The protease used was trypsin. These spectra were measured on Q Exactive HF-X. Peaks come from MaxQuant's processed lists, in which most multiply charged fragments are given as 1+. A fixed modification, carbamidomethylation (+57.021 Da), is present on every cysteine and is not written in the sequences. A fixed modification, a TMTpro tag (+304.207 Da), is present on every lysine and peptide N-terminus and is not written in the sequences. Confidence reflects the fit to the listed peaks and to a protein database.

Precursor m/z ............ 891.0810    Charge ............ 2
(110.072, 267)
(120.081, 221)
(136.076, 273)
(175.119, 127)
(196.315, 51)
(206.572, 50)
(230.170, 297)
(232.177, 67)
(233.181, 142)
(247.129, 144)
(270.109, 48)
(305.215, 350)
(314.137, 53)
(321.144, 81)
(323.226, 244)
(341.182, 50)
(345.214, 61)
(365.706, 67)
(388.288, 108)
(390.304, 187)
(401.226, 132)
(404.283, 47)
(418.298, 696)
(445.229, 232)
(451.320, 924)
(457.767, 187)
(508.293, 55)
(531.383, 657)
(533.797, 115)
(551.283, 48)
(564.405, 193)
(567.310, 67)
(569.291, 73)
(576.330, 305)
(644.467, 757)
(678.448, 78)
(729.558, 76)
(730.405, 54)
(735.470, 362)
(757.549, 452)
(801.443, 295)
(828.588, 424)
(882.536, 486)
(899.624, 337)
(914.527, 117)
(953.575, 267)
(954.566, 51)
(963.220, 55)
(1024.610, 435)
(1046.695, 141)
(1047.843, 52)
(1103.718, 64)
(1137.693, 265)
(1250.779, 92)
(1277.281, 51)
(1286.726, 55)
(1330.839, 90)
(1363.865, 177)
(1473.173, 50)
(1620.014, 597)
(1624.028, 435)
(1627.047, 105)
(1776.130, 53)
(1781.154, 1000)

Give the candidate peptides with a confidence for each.
ILLLAAFGNLK
Chance of being right: 99%

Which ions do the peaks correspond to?
1781.154 (prec), 451.320 (y1), 644.467 (b3), 418.298 (b1), 531.383 (b2), 882.536 (y5), 757.549 (b4), 1024.610 (y7), 828.588 (b5), 735.470 (y4), 305.215 (tag ion), 899.624 (b6), 953.575 (y6), 1137.693 (y8), 120.081 (Imm-F), 564.405 (y2), 390.304 (a1), 1363.865 (y10), 1046.695 (b7), 1250.779 (y9), 1330.839 (b10), 678.448 (y3), 729.558 (a4), 1103.718 (b8)

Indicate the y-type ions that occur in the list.
y1, y2, y3, y4, y5, y6, y7, y8, y9 and y10.

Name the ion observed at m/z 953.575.
That peak, m/z 953.575, is y6: the last 6 residues (AFGNLK), charge 1+.

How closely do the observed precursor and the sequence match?
+0.2 ppm, based on a calculated m/z of 891.0809.